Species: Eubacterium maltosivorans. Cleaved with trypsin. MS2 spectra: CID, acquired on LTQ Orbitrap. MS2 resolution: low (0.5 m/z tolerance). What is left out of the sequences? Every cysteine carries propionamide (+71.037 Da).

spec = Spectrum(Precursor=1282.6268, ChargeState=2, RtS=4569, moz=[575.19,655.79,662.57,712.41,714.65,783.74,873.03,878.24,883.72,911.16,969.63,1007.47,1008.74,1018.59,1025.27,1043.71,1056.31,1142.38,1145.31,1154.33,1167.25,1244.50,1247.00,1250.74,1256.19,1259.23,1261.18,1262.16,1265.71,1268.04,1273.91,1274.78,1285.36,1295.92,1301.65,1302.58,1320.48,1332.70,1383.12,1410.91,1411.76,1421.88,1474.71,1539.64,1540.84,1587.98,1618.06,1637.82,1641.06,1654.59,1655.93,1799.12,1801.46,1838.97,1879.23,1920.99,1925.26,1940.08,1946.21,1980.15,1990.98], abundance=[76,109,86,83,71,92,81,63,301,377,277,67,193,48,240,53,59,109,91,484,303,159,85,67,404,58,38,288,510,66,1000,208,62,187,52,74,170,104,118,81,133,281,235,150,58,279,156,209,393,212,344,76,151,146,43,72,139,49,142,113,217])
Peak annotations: p-H2O^2 = 1273.91, y10 = 1154.33, b9 = 911.16, b22^2 = 1167.25, y9 = 1025.27, b15 = 1539.64, y23^2 = 1247.00, y9-H2O = 1007.47, y8 = 878.24
Peptide call: AGERPEAAEKNGTVEFFSSPIDGR (confidence 90%)
PTMs: none | Calculated mass: 2563.2303 Da | Error: +3.4 ppm | Explained intensity: 26% | Bond coverage: 6 of 23 | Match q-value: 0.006 | From protein: PTS glucose transporter subunit IIA (CPZ25_020425, A0A4P9CF28) | Residues: 581-604 | Organism: Eubacterium maltosivorans | Measured neutral mass: 2563.239 Da | Order not shown by the fragments: G2-E9, K10-V14, F17-D22, G23-R24